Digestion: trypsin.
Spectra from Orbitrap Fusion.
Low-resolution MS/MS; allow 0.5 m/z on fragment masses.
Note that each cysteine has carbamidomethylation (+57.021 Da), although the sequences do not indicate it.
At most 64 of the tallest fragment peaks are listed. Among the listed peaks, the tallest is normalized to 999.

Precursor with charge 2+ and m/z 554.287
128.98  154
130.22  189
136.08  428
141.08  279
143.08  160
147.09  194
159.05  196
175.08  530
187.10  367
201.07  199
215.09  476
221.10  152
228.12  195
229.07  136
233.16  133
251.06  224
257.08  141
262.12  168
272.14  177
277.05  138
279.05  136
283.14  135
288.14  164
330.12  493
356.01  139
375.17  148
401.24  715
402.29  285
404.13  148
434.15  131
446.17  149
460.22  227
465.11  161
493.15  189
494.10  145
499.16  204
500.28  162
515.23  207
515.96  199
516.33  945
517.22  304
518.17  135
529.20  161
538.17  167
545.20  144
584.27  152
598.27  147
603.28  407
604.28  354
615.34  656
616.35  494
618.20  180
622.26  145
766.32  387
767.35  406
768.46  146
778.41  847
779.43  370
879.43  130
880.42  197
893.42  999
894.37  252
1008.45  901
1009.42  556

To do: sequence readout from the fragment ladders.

The precursor is at m/z 554.287, its charge is 2+, and its neutral mass is 1106.559 Da.

Beginning at water plus a proton (19.018), read the y ions from the C-terminus:
y1 175.08: +156.06 = R
y2 288.14: +113.06 = L/I
y3 401.24: +113.10 = L/I
y4 516.33: +115.09 = D
y5 615.34: +99.01 = V
y6 778.41: +163.07 = Y
y7 893.42: +115.01 = D
y8 1008.45: +115.03 = D
From the last y ion to the whole peptide (MH+): 99.12 = V

Reading from the N-terminal end, the b series starts at a proton (1.007):
b2 215.09: +214.08 = possibly D + V, or L/I + T
b3 330.12: +115.03 = D
b4 493.15: +163.03 = Y

Record: peptide VDDYVDLLR, matched; mass 1106.561 Da, calculated. The masses do not tell L from I, so that choice is not read from the ladders.

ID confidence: near certain
Marked peaks:
y1	175.08
y2	288.14
y3	401.24
y4	516.33
y5	615.34
y6	778.41
y7	893.42
y8	1008.45
b2	215.09
b3	330.12
b4	493.15
y5-NH3	598.27
a2	187.10
parent-H2O++	545.20
Imm-Y	136.08
y4 isotope	517.22
y6 isotope	779.43
y7 isotope	894.37
y8 isotope	1009.42